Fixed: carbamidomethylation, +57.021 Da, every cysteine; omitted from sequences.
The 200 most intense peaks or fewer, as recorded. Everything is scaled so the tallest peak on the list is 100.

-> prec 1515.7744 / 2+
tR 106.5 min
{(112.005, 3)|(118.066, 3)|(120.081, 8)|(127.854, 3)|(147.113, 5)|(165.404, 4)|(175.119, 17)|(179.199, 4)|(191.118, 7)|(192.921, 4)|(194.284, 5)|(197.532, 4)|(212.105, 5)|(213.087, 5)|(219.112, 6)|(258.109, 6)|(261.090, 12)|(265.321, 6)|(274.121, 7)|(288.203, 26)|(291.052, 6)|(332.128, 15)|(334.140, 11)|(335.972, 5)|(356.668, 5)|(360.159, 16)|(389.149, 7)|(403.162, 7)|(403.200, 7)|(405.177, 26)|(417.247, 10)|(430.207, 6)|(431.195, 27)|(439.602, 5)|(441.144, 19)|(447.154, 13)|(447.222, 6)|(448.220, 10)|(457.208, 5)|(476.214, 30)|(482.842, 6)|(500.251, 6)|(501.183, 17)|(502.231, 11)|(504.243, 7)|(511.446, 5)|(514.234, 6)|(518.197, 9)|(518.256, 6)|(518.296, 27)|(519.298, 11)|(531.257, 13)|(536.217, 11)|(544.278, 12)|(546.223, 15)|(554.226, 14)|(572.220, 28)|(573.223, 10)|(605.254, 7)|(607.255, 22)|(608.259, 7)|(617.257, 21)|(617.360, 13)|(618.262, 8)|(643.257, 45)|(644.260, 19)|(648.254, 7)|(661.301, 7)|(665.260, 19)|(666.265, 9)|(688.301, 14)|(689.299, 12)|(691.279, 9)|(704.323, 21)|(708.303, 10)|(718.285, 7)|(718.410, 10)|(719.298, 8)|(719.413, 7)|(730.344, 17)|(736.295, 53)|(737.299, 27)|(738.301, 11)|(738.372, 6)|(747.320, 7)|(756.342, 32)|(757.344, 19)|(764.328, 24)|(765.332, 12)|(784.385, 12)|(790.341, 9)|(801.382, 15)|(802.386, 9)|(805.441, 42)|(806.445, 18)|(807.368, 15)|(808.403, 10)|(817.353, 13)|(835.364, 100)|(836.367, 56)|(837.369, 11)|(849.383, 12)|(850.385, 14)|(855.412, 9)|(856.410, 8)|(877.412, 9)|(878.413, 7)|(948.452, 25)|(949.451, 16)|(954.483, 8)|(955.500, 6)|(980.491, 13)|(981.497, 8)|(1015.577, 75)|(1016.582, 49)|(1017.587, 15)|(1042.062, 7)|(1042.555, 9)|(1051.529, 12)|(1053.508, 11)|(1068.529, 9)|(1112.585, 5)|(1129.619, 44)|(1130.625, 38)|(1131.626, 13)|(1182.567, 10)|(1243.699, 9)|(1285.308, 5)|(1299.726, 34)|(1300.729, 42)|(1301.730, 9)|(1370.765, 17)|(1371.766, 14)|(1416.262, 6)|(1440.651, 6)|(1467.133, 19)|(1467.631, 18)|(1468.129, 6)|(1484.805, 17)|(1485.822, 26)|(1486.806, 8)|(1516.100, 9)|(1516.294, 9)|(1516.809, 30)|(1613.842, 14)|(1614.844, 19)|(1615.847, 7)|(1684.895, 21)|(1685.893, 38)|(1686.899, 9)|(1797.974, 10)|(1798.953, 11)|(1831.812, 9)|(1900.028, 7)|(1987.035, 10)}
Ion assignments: y1 +R 175.12, y2 +L 288.20, y3 +E 417.25, y4 +T 518.30, y5 +V 617.36, y6 +T 718.41, y7 +S 805.44, y9 +PI 1015.58, y10 +N 1129.62, y12 +GL 1299.73, y13 +A 1370.77, y14 +N 1484.81, y15 +E 1613.84, y16 +A 1684.90, y17 +L 1797.97, y20(2+) +PST 1042.06, b2 +AF 219.11, b4 +AD 405.18, b5 +A 476.21, b6 +M 607.26, b7 +E 736.30, b8 +V 835.36, b9 +I 948.45, y10-NH3 1112.59, b7-H2O 718.29, b8-H2O 817.35, a2 191.12, a5 448.22, a7 708.30, a8 807.37, int NP 212.11, int ADA 258.11, int ME 261.09, int AME 332.13, int FAD 334.14, int MEV 360.16, int ADAM 389.15, int AMEV 431.20, int DAME 447.15, immonium F 120.08, y4 iso1 519.30, b6 iso1 608.26, y6 iso1 719.41, b7 iso1 737.30, b7 iso2 738.30, y7 iso1 806.45, b8 iso1 836.37, b8 iso2 837.37, b9 iso1 949.45, y9 iso1 1016.58, y9 iso2 1017.59, y20(2+) iso1 1042.56, y10 iso1 1130.63, y10 iso2 1131.63, y12 iso1 1300.73, y12 iso2 1301.73, y13 iso1 1371.77, y15 iso1 1614.84, y15 iso2 1615.85, y16 iso1 1685.89, y16 iso2 1686.90
Top hit: AFADAMEVIPSTLAENAGLNPISTVTELR
Match confidence: high, 99%
PTMs: none
Formula: C132H216N34O45S
Calculated monoisotopic mass: 3029.5380 Da
Precursor mass error: -1.2 ppm
Matched intensity: 56%
Bonds covered: 22 of 28
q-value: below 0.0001

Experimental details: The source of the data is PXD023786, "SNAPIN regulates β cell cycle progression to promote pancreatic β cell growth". In terms of species, the sample is from Mus musculus. The sample: strain: Min6; material: pancreatic beta cell line cells; treatment: anti-Flag pull-down; extract: Flag immunoprecipitation eluate. Digestion was done with trypsin. The peptide ions were fragmented by HCD; the mass spectrometer was Orbitrap Fusion Lumos.